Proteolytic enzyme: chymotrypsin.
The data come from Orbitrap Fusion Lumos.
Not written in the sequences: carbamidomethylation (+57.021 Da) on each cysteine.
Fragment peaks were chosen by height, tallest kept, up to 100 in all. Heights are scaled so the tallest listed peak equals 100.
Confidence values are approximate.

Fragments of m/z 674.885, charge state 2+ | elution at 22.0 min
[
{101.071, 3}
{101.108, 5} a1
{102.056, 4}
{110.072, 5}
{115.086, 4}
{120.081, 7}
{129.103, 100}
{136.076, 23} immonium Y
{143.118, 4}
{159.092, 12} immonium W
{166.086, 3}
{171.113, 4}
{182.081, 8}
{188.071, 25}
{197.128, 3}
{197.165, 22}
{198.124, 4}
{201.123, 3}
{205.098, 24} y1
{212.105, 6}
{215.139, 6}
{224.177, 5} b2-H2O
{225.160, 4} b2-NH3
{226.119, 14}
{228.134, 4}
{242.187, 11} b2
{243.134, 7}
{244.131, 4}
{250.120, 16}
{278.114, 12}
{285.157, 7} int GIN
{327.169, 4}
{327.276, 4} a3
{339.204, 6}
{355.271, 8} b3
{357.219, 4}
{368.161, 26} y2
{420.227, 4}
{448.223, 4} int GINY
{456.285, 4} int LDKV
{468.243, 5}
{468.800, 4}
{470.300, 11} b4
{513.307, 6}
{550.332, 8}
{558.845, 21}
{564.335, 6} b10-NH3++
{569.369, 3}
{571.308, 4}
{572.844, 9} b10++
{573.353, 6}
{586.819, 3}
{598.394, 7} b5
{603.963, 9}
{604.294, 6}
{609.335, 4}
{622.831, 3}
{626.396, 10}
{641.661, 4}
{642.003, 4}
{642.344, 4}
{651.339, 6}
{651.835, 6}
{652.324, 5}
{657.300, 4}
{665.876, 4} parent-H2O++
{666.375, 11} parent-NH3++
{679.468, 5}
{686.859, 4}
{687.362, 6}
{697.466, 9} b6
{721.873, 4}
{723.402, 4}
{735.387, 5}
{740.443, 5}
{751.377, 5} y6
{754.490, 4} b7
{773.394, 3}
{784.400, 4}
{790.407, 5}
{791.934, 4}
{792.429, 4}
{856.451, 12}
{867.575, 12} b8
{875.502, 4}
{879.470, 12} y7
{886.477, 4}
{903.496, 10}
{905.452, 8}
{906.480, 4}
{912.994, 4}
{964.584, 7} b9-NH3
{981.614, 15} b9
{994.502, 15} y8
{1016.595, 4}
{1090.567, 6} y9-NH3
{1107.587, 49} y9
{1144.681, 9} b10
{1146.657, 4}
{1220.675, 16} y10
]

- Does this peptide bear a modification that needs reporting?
  No, none.

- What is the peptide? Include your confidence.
  KILDKVGINYW
Confidence: 99%